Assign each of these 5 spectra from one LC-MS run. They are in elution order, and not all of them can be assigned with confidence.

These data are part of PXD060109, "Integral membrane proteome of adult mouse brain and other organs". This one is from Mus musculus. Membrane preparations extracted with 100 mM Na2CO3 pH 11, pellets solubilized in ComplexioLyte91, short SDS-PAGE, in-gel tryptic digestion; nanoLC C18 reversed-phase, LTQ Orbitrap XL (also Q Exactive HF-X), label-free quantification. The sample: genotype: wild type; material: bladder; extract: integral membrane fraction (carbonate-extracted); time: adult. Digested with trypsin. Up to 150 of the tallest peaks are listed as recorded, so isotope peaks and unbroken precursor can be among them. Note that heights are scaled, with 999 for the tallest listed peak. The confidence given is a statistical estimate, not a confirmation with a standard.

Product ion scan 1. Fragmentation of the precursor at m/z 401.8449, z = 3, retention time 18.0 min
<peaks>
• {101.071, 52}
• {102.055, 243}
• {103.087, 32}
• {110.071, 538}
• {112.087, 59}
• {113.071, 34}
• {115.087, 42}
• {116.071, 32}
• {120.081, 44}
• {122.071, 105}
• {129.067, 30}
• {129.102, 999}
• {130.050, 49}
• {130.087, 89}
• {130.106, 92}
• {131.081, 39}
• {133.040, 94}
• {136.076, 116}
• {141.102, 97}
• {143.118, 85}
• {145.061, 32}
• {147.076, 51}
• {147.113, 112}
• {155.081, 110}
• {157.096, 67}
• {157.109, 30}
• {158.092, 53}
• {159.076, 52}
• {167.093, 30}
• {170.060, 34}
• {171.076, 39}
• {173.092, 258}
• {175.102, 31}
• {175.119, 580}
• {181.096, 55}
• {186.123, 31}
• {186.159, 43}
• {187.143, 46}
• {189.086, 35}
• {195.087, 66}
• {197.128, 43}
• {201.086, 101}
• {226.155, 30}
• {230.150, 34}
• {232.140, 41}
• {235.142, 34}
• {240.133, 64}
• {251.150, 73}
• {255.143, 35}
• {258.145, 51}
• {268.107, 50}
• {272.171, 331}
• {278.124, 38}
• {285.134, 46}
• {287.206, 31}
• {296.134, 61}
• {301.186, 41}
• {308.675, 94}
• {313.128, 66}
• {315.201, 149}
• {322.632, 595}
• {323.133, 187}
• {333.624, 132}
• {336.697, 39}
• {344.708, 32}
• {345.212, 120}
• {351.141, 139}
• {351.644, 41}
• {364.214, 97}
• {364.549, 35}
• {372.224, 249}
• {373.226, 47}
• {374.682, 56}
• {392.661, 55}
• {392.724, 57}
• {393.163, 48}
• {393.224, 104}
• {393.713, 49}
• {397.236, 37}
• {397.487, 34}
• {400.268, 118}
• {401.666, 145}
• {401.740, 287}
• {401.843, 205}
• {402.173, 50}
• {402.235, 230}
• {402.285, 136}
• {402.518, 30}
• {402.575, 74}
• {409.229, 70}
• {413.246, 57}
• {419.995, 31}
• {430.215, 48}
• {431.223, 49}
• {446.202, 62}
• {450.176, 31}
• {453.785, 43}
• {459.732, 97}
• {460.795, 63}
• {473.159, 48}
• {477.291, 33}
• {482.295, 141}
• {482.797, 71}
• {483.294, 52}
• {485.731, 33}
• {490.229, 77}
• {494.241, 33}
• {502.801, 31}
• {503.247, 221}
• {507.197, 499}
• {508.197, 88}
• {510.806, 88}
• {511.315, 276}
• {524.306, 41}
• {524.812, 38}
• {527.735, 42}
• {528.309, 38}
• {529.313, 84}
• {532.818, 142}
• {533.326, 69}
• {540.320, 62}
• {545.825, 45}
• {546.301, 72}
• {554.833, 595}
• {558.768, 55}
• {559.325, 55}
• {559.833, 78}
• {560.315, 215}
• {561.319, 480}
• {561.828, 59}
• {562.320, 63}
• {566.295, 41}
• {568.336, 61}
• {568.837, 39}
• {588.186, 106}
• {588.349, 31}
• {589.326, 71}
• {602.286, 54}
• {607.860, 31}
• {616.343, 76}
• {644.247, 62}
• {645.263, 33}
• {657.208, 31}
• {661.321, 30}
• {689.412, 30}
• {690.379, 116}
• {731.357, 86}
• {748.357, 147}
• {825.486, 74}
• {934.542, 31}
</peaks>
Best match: unknown

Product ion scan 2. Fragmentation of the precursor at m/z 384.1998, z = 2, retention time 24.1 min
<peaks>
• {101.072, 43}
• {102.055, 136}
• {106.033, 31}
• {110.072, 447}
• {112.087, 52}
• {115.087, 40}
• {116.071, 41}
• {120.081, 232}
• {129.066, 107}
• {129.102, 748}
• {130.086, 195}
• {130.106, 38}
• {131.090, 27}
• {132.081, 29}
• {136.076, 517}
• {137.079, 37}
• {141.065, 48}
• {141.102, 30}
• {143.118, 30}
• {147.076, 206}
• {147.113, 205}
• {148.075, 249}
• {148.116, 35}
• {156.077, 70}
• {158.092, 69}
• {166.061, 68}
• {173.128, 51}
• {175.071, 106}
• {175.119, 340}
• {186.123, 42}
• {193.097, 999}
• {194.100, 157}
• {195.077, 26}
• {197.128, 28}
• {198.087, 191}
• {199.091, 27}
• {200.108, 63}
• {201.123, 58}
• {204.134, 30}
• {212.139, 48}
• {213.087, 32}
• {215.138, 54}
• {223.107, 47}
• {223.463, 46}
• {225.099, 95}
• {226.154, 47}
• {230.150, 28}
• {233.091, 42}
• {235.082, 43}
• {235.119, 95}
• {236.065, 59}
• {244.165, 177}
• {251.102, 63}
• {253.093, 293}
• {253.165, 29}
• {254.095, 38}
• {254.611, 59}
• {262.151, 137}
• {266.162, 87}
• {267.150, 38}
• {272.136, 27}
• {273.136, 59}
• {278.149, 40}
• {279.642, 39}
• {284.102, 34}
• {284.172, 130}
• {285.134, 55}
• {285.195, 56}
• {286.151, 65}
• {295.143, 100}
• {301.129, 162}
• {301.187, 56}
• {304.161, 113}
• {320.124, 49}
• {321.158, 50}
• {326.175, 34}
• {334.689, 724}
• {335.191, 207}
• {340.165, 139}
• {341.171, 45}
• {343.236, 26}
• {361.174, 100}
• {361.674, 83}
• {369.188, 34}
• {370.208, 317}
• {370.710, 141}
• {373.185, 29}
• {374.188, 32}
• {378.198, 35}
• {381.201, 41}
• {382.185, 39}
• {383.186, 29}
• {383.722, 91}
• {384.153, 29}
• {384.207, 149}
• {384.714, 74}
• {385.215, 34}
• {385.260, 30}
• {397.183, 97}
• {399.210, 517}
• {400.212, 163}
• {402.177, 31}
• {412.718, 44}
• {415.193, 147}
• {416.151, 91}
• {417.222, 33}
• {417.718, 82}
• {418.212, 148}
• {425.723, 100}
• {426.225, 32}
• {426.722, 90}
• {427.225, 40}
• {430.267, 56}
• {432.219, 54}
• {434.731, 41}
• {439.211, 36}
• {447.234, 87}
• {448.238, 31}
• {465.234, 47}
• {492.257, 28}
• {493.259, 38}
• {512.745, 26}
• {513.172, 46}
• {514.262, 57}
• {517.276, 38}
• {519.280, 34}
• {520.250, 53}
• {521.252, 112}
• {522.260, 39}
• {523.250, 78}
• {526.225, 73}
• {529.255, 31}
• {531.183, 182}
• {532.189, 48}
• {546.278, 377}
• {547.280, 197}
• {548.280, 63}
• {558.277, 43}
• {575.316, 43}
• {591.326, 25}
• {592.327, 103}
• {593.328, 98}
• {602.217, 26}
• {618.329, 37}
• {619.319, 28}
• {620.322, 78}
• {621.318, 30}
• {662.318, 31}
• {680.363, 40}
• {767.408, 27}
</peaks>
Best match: no confident match
A peptide near this m/z would explain some peaks: DHYDATYHK (3+), giving 147.11 (y(1)), 253.09 (b(2)), 284.17 (y(2)), 447.23 (y(3)), 531.18 (b(4)), 548.28 (y(4)), 602.22 (b(5)), 619.32 (y(5))

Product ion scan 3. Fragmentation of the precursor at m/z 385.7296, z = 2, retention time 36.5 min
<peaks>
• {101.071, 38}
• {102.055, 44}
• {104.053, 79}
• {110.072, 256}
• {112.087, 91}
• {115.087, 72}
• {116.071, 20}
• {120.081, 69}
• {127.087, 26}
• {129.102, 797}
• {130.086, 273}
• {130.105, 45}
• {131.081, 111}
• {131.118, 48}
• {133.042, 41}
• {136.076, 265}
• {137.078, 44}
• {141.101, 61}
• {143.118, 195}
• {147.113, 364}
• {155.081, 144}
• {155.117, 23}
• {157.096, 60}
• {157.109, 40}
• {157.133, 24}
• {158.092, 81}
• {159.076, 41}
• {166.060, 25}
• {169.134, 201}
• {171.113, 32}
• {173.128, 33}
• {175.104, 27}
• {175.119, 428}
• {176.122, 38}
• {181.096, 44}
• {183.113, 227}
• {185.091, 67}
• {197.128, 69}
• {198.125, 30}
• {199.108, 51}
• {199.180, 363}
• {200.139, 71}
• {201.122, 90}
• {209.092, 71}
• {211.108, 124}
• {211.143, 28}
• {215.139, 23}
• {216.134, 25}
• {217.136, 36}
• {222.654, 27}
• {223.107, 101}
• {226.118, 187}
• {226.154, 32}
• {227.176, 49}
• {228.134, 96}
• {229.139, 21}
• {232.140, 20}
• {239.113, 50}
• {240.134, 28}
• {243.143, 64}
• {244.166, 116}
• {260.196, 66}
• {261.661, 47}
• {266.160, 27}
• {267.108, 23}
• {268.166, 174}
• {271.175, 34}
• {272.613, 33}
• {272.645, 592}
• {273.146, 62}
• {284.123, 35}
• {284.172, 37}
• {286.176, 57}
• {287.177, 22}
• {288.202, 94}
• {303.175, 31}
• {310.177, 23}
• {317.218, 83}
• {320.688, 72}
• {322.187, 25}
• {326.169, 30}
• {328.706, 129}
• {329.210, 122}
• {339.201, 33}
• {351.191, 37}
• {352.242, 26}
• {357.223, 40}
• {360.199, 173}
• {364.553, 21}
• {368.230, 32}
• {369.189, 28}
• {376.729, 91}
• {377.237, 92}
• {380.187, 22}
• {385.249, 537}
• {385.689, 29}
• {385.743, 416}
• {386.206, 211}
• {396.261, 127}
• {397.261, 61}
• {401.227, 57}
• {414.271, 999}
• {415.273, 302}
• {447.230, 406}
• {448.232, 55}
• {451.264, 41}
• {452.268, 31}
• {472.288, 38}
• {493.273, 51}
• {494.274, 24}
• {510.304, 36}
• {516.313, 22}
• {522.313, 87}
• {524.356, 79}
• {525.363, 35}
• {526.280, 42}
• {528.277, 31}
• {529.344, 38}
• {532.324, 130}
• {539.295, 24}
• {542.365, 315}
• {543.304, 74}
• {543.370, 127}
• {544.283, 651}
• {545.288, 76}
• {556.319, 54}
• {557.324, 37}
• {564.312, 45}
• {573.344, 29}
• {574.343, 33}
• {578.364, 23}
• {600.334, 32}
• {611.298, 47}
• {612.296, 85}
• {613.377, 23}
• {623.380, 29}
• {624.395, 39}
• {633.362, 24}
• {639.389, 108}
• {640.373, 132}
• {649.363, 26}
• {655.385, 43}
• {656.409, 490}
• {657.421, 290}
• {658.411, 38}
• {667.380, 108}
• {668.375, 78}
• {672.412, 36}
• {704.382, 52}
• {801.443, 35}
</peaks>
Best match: LIPSGAGR, 0.70
Interpreted peaks: 112.09 (Imm-R-NH3), 157.11 (y(1)-H2O), 158.09 (y(1)-NH3), 175.12 (y(1)), 176.12 (y(1) isotope), 199.18 (a(2)), 227.18 (b(2)), 232.14 (y(2)), 272.65 (y(6)(2+)), 273.15 (y(6)(2+) isotope), 303.18 (y(3)), 360.20 (y(4)), 447.23 (y(5)), 448.23 (y(5) isotope), 544.28 (y(6)), 545.29 (y(6) isotope)

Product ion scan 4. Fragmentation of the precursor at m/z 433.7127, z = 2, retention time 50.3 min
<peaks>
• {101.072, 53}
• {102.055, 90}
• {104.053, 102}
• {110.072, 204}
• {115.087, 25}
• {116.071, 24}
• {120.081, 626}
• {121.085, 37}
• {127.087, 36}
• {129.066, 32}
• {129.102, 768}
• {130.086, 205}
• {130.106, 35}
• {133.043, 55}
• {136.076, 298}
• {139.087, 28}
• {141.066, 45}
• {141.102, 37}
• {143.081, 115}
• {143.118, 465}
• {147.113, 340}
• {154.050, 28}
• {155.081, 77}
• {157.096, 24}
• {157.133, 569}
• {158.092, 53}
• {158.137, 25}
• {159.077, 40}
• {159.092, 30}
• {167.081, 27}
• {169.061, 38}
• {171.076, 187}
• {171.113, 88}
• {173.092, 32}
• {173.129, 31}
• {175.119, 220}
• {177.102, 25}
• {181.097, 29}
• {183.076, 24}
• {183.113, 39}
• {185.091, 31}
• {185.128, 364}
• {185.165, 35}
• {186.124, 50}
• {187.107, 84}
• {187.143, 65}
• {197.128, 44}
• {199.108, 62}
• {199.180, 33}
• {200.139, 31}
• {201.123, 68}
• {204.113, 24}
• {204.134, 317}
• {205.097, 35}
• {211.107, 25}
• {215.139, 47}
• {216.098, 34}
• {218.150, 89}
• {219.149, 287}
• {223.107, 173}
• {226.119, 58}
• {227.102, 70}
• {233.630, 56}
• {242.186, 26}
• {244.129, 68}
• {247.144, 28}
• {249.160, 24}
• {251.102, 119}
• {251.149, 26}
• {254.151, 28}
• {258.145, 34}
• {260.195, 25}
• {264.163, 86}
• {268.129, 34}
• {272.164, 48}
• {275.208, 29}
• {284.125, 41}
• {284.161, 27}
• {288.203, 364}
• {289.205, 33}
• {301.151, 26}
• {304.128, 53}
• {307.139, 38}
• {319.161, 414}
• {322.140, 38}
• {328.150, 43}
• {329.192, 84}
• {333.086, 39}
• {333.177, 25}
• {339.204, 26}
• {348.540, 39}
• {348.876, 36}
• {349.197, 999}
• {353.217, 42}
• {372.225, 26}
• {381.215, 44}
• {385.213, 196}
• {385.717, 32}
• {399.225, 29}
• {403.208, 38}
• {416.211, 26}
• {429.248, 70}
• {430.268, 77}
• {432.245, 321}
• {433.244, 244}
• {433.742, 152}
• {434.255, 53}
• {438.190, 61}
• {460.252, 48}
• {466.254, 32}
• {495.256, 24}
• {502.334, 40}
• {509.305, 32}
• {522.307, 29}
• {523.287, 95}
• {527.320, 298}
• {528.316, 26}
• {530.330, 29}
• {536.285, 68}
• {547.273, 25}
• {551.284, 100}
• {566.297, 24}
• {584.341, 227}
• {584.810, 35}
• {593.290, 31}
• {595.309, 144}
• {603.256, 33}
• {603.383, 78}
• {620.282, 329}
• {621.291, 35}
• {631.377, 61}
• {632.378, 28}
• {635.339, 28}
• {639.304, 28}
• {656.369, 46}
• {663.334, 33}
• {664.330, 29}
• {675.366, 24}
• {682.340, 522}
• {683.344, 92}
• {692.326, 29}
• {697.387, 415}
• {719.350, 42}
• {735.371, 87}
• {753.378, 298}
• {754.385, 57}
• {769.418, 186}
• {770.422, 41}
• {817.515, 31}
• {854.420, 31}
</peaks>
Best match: FVC[+57.0215]GDIR, 0.85
Calculated mass: 865.4116 Da
Error: -0.9 ppm
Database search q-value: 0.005
Protein match: Short-chain dehydrogenase/reductase family 42E member 1 (Sdr42e1, Q9D665)
Residues: 53-59
Interpreted peaks: 120.08 (Imm-F), 121.09 (Imm-F isotope), 133.04 (Imm-C(cam)), 158.09 (y(1)-NH3), 175.12 (y(1)), 219.15 (a(2)), 247.14 (b(2)), 288.20 (y(2)), 289.21 (y(2) isotope), 460.25 (y(4)), 603.26 (y(5)-NH3), 620.28 (y(5)), 621.29 (y(5) isotope), 719.35 (y(6))

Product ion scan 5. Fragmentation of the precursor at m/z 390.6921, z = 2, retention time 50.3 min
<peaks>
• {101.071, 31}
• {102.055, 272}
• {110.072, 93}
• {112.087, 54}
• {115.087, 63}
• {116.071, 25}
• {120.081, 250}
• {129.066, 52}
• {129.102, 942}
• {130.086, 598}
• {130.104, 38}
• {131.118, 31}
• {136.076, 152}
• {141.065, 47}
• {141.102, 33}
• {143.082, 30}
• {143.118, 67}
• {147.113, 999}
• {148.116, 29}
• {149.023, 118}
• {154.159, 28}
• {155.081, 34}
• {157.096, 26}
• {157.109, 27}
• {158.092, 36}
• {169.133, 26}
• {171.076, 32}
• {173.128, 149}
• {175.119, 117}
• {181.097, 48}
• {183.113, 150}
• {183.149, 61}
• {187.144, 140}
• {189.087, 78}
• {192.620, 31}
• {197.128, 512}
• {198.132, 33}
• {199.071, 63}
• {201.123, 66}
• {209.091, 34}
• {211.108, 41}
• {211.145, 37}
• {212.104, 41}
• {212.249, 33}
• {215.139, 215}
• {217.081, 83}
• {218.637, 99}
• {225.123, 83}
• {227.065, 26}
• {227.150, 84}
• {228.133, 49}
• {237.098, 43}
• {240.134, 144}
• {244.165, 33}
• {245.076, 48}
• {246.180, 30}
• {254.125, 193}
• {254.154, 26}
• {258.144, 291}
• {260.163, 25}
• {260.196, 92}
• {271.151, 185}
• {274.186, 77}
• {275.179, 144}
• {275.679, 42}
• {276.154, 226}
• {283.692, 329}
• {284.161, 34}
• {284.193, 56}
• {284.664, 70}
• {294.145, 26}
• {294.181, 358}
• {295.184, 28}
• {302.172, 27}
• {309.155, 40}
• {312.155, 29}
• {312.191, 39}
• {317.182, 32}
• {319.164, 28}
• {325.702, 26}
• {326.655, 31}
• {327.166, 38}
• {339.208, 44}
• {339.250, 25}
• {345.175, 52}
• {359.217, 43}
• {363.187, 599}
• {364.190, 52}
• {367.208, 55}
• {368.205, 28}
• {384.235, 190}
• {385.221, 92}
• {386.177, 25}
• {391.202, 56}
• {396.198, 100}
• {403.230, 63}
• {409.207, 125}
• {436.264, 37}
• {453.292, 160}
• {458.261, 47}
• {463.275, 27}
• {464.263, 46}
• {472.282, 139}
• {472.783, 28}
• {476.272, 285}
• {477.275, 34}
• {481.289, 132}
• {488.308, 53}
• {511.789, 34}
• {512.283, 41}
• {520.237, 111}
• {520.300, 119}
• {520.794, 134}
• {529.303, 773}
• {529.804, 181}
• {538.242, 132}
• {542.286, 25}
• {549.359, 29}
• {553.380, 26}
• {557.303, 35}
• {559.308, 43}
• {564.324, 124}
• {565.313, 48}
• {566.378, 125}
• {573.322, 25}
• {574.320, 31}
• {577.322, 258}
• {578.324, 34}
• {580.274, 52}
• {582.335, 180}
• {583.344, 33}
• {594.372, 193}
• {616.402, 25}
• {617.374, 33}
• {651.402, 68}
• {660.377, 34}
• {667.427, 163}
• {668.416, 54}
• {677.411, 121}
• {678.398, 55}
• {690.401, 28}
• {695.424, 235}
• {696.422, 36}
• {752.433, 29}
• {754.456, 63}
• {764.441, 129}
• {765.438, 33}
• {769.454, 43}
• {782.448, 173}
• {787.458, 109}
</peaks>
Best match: unknown
A peptide near this m/z would explain some peaks: LNRPLTLSEK (3+), giving 147.11 (y(1)), 228.13 (b(2)), 276.15 (y(2)), 363.19 (y(3)), 384.24 (b(3)), 476.27 (y(4)), 481.29 (b(4)), 577.32 (y(5)), 594.37 (b(5)), 690.40 (y(6)), 695.42 (b(6)), 787.46 (y(7))